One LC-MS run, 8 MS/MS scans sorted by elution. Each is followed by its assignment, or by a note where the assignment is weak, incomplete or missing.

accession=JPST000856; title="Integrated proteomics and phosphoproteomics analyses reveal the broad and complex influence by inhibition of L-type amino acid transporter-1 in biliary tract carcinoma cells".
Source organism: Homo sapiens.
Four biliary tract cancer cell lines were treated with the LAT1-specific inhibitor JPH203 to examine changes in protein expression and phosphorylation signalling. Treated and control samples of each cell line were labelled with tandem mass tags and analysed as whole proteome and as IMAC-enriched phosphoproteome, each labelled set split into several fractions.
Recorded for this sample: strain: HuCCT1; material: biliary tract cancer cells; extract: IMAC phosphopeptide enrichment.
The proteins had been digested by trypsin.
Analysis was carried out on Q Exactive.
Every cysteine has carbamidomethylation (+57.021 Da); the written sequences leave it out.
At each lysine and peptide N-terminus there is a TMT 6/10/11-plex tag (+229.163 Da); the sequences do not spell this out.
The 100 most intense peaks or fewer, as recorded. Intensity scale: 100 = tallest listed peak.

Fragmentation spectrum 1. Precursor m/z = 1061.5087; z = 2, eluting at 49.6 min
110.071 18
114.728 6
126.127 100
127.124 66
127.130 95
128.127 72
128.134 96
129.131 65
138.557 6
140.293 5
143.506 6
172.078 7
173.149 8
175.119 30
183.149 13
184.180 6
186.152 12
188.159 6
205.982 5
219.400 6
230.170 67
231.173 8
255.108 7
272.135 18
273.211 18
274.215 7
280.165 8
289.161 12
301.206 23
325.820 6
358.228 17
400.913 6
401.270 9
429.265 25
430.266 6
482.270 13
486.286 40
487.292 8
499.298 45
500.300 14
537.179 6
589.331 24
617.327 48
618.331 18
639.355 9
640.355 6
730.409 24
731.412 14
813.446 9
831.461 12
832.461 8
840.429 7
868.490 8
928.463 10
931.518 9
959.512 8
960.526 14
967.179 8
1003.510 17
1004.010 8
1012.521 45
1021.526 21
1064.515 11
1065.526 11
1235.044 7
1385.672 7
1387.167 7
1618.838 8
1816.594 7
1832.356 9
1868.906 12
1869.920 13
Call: AGAGMITQHSSNAS(ph)PINR selected as M+1 - 0.95
Interpreted peaks:
126.127: reporter ion
128.134: reporter ion
127.130: reporter ion
128.127: reporter ion
230.170: cleaved tag
127.124: reporter ion
129.131: reporter ion
617.327: b5+
499.298: y4+
486.286: b4+
175.119: y1+
429.265: b3+
730.409: b6+
589.331: a5+
301.206: b1+
272.135: y2-NH3+
110.071: Imm-H
273.211: a1+
618.331: b5+ isotope
358.228: b2+
500.300: y4+ isotope
731.412: b6+ isotope
482.270: y4-NH3+
831.461: b7+
289.161: y2+
1064.515: y10-H3PO4+
1065.526: y10-H3PO4+ isotope
401.270: a3+
813.446: b7-H2O+
639.355: y6-H3PO4+
931.518: a8+
487.292: b4+ isotope
959.512: b8+
832.461: b7+ isotope
231.173: cleaved tag isotope
274.215: a1+ isotope
840.429: y8-H3PO4+
640.355: y6-H3PO4+ isotope
430.266: b3+ isotope

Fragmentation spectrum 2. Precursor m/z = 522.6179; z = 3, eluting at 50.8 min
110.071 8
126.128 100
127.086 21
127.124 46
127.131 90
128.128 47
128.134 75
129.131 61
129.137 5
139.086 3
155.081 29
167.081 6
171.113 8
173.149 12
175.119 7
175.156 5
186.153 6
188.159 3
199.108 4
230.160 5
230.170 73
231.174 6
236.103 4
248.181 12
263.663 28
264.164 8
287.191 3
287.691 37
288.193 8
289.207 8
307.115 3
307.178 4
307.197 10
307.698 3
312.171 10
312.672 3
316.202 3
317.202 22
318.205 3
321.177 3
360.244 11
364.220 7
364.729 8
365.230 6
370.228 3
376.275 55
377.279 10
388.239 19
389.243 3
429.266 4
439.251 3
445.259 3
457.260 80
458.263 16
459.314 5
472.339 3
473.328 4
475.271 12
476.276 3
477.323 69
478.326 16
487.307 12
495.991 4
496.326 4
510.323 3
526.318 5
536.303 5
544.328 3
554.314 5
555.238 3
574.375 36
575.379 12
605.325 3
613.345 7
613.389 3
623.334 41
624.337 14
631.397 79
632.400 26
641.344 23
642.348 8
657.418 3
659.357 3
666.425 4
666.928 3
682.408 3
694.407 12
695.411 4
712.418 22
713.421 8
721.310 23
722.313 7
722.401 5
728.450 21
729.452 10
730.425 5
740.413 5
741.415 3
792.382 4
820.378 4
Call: SAS(ph)PSVPGPTK - 0.98
Interpreted peaks:
126.128: reporter ion
127.131: reporter ion
457.260: b3-H3PO4+
631.397: y4+
128.134: reporter ion
230.170: cleaved tag
477.323: y2+
129.131: reporter ion
376.275: y1+
128.128: reporter ion
127.124: reporter ion
287.691: y3++
574.375: y3+
155.081: internal-PG
632.400: y4+ isotope
721.310: b5-H2O+
641.344: b5-H3PO4+
317.202: b1+
127.086: internal-PG-CO
728.450: y5+
388.239: b2+
478.326: y2+ isotope
458.263: b3-H3PO4+ isotope
575.379: y3+ isotope
360.244: a2+
729.452: y5+ isotope
377.279: y1+ isotope
307.197: y4-H2O++
171.113: internal-PT-CO
289.207: a1+
364.729: y5++
642.348: b5-H3PO4+ isotope
288.193: y3++ isotope
722.313: b5-H2O+ isotope
231.174: cleaved tag isotope
365.230: y5++ isotope
554.314: b4-H3PO4+
740.413: b6-H3PO4+
459.314: y2-H2O+
129.137: reporter ion
230.160: y2-H2O++
199.108: internal-PT
820.378: b6-H2O+
741.415: b6-H3PO4+ isotope
389.243: b2+ isotope
307.698: y4-H2O++ isotope
613.389: y4-H2O+
555.238: b3+
316.202: y4++
370.228: b2-H2O+
318.205: b1+ isotope

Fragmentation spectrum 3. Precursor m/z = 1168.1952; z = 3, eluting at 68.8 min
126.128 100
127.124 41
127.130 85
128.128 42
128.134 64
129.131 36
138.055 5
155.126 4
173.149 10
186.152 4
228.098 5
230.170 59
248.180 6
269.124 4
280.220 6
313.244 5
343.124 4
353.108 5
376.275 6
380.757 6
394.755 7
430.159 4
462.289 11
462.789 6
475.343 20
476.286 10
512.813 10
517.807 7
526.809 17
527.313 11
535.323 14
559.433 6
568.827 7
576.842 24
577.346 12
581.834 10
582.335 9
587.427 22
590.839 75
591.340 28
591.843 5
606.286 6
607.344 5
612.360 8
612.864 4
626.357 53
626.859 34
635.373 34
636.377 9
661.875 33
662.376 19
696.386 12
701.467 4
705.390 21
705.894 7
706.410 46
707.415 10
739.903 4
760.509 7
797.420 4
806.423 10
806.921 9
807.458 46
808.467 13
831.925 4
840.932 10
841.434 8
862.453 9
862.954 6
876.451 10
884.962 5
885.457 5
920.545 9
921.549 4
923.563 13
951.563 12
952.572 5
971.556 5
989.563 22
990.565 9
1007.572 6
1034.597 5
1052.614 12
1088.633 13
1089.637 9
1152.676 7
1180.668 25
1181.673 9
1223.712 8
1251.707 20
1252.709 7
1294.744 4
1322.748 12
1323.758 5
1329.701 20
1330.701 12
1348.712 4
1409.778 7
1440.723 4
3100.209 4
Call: KGGSYTQAASS(ph)DSAQGS(ph)DVS(ph)LTACKV - 0.55; or KGGSYTQAASSDS(ph)AQGS(ph)DVS(ph)LTACKV - 0.40
Localization is not certain.
Interpreted peaks for the leading candidate:
126.128: reporter ion
127.130: reporter ion
590.839: b7++
128.134: reporter ion
230.170: cleaved tag
626.357: b8++
807.458: y5+
706.410: y4+
128.128: reporter ion
127.124: reporter ion
129.131: reporter ion
635.373: y3+
626.859: b8++ isotope
661.875: b9++
591.340: b7++ isotope
1180.668: b7+
587.427: b1+
989.563: y7-H3PO4+
705.390: b10++
475.343: y2+
1251.707: b8+
662.376: b9++ isotope
526.809: b6++
1088.633: y8-H3PO4+
808.467: y5+ isotope
923.563: a5+
1322.748: b9+
1052.614: b6+
951.563: b5+
696.386: b10-H2O++
527.313: b6++ isotope
876.451: b14-H3PO4++
840.932: b13-H3PO4++
476.286: b5++
707.415: y4+ isotope
581.834: b7-H2O++
990.565: y7-H3PO4+ isotope
1089.637: y8-H3PO4+ isotope
1181.673: b7+ isotope
636.377: y3+ isotope
920.545: y6+
582.335: b7-H2O++ isotope
1223.712: a8+
841.434: b13-H3PO4++ isotope
1409.778: b10+
517.807: b6-H2O++
705.894: b10++ isotope
1252.709: b8+ isotope
1152.676: a7+
394.755: b4++
559.433: a1+
1323.758: b9+ isotope
1034.597: b6-H2O+
591.843: b7++ 2nd isotope
952.572: b5+ isotope
797.420: b12-H3PO4++
1294.744: a9+
739.903: b11-H3PO4++
921.549: y6+ isotope
701.467: b3+

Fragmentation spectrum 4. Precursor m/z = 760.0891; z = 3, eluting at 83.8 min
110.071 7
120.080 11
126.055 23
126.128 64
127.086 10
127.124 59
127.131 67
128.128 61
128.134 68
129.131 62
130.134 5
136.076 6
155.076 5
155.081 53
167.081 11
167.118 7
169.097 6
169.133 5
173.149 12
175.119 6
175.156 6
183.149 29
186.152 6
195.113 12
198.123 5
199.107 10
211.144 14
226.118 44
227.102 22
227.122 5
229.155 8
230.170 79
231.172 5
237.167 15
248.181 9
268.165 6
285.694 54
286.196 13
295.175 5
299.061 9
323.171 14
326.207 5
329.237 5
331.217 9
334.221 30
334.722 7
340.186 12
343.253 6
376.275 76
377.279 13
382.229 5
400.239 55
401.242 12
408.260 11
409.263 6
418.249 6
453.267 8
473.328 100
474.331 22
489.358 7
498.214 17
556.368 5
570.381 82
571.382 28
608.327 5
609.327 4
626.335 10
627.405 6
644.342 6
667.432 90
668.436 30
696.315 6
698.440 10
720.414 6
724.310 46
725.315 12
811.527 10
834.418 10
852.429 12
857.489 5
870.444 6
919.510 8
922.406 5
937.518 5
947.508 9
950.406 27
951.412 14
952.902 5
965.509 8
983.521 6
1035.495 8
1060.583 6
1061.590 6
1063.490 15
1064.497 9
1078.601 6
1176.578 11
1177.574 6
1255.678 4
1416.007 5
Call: TS(ph)PEPELLPGAPLPPPK - 0.99
Interpreted peaks:
473.328: y2+
667.432: y4+
570.381: y3+
230.170: cleaved tag
376.275: y1+
128.134: reporter ion
127.131: reporter ion
126.128: reporter ion
129.131: reporter ion
128.128: reporter ion
127.124: reporter ion
400.239: b2-H3PO4+
285.694: y3++
155.081: internal-PG
724.310: b4+
226.118: internal-PGA
668.436: y4+ isotope
334.221: y4++
183.149: internal-LP-CO
571.382: y3+ isotope
950.406: b6+
227.102: internal-PE
474.331: y2+ isotope
498.214: b2+
237.167: y2++
1063.490: b7+
211.144: internal-LP
323.171: internal-PGAP
951.412: b6+ isotope
286.196: y3++ isotope
377.279: y1+ isotope
195.113: internal-PP
852.429: b6-H3PO4+
401.242: b2-H3PO4+ isotope
725.315: b4+ isotope
340.186: internal-PEL
1176.578: b8+
127.086: internal-PG-CO
626.335: b4-H3PO4+
199.107: internal-PE-CO
331.217: b1+
1064.497: b7+ isotope
1035.495: a7+
965.509: b7-H3PO4+
453.267: internal-PELL
334.722: y4++ isotope
167.118: internal-PP-CO
169.097: internal-AP
1177.574: b8+ isotope
268.165: internal-LPG
696.315: a4+
1078.601: b8-H3PO4+
922.406: a6+
130.134: reporter ion
231.172: cleaved tag isotope
227.122: internal-PGA isotope

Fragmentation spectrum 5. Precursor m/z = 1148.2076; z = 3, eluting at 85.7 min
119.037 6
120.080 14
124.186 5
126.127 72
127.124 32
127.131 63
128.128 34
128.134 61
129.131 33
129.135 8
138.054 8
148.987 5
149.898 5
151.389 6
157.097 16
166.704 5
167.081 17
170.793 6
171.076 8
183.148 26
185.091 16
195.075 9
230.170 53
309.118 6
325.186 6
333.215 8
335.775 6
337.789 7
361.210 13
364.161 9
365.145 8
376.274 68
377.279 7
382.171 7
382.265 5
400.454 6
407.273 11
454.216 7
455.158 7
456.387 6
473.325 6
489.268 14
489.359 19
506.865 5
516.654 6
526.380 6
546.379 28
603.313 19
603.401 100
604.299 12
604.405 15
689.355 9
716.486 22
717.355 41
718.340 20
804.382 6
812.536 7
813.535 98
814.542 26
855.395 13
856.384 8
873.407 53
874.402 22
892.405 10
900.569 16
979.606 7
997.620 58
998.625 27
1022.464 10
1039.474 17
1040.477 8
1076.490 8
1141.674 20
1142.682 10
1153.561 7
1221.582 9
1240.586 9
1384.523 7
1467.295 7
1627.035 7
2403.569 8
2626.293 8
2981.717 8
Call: MQNNSSP(ox)S(ph)IS(ph)PNTSFTSDGSPSPLGGIK selected as M+1 - 0.50; or MQNNSSPS(ph)IS(ph)P(ox)NTSFTSDGSPSPLGGIK selected as M+1 - 0.50
Localization is not certain.
Interpreted peaks for the leading candidate:
603.401: y4+
813.535: y6+
126.127: reporter ion
376.274: y1+
127.131: reporter ion
128.134: reporter ion
997.620: y8+
230.170: cleaved tag
873.407: b6-H2O+
717.355: b4+
128.128: reporter ion
129.131: reporter ion
127.124: reporter ion
546.379: y3+
998.625: y8+ isotope
814.542: y6+ isotope
716.486: y5+
874.402: b6-H2O+ isotope
1141.674: y10+
603.313: b3+
489.359: y2+
167.081: internal-SP-H2O
900.569: y7+
185.091: internal-SP
157.097: internal-SP-CO
604.405: y4+ isotope
120.080: Imm-F
489.268: b2+
361.210: b1+
407.273: y6++
1142.682: y10+ isotope
689.355: a4+
333.215: a1+
129.135: reporter ion
377.279: y1+ isotope
979.606: y8-H2O+
804.382: b5+
325.186: internal-PLGG

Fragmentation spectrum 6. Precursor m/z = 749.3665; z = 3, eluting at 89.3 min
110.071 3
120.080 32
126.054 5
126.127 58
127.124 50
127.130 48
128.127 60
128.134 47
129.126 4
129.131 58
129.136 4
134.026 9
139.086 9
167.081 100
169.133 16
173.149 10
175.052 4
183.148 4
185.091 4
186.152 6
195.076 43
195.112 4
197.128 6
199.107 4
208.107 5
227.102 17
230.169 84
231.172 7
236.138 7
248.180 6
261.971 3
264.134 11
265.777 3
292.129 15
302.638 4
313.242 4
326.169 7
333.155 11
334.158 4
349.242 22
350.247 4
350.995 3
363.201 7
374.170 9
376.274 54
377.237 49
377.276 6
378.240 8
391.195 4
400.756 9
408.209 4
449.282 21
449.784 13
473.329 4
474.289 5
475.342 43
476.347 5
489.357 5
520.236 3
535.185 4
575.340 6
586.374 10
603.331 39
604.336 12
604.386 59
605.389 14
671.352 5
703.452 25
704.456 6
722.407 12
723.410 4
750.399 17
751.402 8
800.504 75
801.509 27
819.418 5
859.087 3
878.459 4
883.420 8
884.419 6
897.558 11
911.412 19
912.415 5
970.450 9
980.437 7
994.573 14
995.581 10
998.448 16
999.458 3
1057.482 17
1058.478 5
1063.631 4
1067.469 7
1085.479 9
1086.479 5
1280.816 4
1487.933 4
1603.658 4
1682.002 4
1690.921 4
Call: FPEFCSSPS(ph)PPVEVK selected as M+1 - 0.55; or FPEFCSS(ph)PSPPVEVK selected as M+1 - 0.35; or FPEFCS(ph)SPSPPVEVK selected as M+1 - 0.05
Localization is not certain.
Interpreted peaks for the leading candidate:
167.081: internal-SP-H2O
230.169: cleaved tag
800.504: y5+
128.127: reporter ion
604.386: y3+
126.127: reporter ion
129.131: reporter ion
376.274: y1+
127.124: reporter ion
377.237: b1+
127.130: reporter ion
128.134: reporter ion
475.342: y2+
603.331: b3+
120.080: Imm-F
801.509: y5+ isotope
703.452: y4+
349.242: a1+
449.282: y6++
227.102: internal-PE
169.133: internal-PV-CO
605.389: y3+ isotope
449.784: y6++ isotope
604.336: b3+ isotope
897.558: y6+
586.374: y3-H2O+
400.756: y5++
374.170: internal-PEF
378.240: b1+ isotope
231.172: cleaved tag isotope
326.169: internal-PVE
377.276: y1+ isotope
197.128: internal-PV
575.340: a3+
704.456: y4+ isotope
476.347: y2+ isotope
474.289: b2+
199.107: internal-PE-CO
129.136: reporter ion
195.112: internal-PP
129.126: reporter ion
185.091: internal-SP
350.247: a1+ isotope
1063.631: y8-H3PO4+

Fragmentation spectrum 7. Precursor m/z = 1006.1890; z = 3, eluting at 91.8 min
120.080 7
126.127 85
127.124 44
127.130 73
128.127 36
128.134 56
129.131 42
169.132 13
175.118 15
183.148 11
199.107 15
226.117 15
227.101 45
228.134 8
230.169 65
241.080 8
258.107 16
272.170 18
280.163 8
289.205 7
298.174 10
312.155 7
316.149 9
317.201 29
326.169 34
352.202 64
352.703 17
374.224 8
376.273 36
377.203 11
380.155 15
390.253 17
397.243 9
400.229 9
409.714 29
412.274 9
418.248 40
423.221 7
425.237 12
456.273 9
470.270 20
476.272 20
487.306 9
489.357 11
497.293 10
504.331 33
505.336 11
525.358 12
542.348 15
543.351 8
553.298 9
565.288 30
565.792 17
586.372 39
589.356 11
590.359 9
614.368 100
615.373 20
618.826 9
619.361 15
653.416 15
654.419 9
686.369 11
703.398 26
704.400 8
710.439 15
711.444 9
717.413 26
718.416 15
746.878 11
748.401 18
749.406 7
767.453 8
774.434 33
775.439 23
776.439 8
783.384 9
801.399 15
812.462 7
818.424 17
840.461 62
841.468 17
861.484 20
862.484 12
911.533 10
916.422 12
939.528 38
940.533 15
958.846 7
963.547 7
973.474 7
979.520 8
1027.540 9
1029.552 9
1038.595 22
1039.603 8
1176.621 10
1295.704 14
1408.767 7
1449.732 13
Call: STPVPEVVQELPLTS(ph)PVDDFRQPR selected as M+1 - 0.85; or STPVPEVVQELPLT(ph)SPVDDFRQPR selected as M+1 - 0.10
Localization is not certain.
Interpreted peaks for the leading candidate:
614.368: b4+
126.127: reporter ion
127.130: reporter ion
230.169: cleaved tag
352.202: y5++
840.461: b6+
128.134: reporter ion
227.101: internal-PE
127.124: reporter ion
129.131: reporter ion
418.248: b2+
586.372: a4+
939.528: b7+
128.127: reporter ion
326.169: internal-VPE
565.288: y9++
317.201: b1+
409.714: y6++
703.398: y5+
1038.595: b8+
615.373: b4+ isotope
272.170: y2+
565.792: y9++ isotope
818.424: y6+
390.253: a2+
841.468: b6+ isotope
352.703: y5++ isotope
258.107: internal-QE
199.107: internal-TP
801.399: y6-NH3+
175.118: y1+
226.117: internal-QP
940.533: b7+ isotope
1295.704: b10+
916.422: y7-NH3+
425.237: internal-VPEV
686.369: y5-NH3+
911.533: a7+
298.174: internal-TPV
497.293: b3-H2O+
553.298: internal-PEVVQ
487.306: a3+
400.229: y3+
228.134: internal-VQ
704.400: y5+ isotope
1039.603: b8+ isotope
280.163: internal-TPV-H2O
120.080: Imm-F
812.462: a6+
289.205: a1+
423.221: internal-PVPE
1408.767: b11+
312.155: internal-PVD

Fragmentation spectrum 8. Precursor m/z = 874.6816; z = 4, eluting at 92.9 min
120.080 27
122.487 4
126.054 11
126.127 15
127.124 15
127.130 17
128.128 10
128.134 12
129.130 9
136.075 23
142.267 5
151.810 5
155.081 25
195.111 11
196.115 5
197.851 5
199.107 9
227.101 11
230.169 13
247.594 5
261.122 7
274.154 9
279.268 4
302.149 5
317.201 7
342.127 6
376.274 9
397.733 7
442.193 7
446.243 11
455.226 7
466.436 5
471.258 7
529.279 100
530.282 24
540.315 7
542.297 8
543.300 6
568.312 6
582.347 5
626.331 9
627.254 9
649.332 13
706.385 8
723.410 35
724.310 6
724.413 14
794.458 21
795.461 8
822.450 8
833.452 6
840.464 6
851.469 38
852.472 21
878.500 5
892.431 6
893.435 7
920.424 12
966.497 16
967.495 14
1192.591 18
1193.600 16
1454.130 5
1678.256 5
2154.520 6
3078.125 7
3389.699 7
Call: SET(ph)PPVPPPPPYLASYPGFPEN(deam)GAPGPPISR - 0.90
Interpreted peaks:
529.279: b3-H3PO4+
851.469: y9+
723.410: y7+
120.080: Imm-F
155.081: internal-PG
530.282: b3-H3PO4+ isotope
136.075: Imm-Y
852.472: y9+ isotope
1192.591: y12+
127.130: reporter ion
1193.600: y12+ isotope
966.497: y10+
127.124: reporter ion
126.127: reporter ion
724.413: y7+ isotope
967.495: y10+ isotope
230.169: cleaved tag
649.332: internal-PPPPPY
128.134: reporter ion
920.424: b6+
227.101: internal-PE
195.111: internal-PP
446.243: b2+
128.128: reporter ion
129.130: reporter ion
626.331: b4-H3PO4+
627.254: b3+
199.107: internal-PE-CO
822.450: b6-H3PO4+
706.385: y7-NH3+
542.297: internal-PPYLA
471.258: internal-PPYL
261.122: internal-PY
317.201: b1+
455.226: internal-PPPY
724.310: b4+
833.452: y9-H2O+
342.127: internal-PEN(deam)
568.312: internal-PPPYL
543.300: internal-PPYLA isotope
892.431: a6+
302.149: internal-PGF